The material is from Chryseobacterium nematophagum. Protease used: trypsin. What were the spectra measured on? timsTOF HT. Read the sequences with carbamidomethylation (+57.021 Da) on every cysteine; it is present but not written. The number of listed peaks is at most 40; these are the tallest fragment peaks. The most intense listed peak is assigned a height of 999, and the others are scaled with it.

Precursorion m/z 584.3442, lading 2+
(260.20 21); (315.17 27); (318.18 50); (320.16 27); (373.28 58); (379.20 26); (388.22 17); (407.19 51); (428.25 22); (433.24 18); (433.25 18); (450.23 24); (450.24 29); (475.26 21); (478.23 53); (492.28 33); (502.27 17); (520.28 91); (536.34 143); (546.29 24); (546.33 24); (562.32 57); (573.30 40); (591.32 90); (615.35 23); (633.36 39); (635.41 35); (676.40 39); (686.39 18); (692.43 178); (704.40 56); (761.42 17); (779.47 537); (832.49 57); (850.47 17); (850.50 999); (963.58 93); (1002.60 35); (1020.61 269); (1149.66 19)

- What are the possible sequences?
  1) FGIASGVYLLK, secure, 99%

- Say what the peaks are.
  y2+ (260.20), y3+ (373.28), y4+ (536.34), y5+ (635.41), y6+ (692.43), y7+ (779.47), y8+ (850.50), y9+ (963.58), y10+ (1020.61), b3+ (318.18), y8-H2O+ (832.49), y10-H2O+ (1002.60), internal ASGV (315.17), internal GVY (320.16), internal SGVY (407.19), internal GVYL (433.24)

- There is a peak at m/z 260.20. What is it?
  m/z 260.20 corresponds to y2+, i.e. the last 2 residues (LK), charge 1+.

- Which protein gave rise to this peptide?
  T9SS C-terminal target domain-containing protein (D1631_04930, A0A3M7TCW8), residues 782 to 792; it is shared, with other genes numbering 1.

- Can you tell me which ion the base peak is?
  m/z 850.50 is due to y8+, that is, the last 8 residues (ASGVYLLK), charge 1+.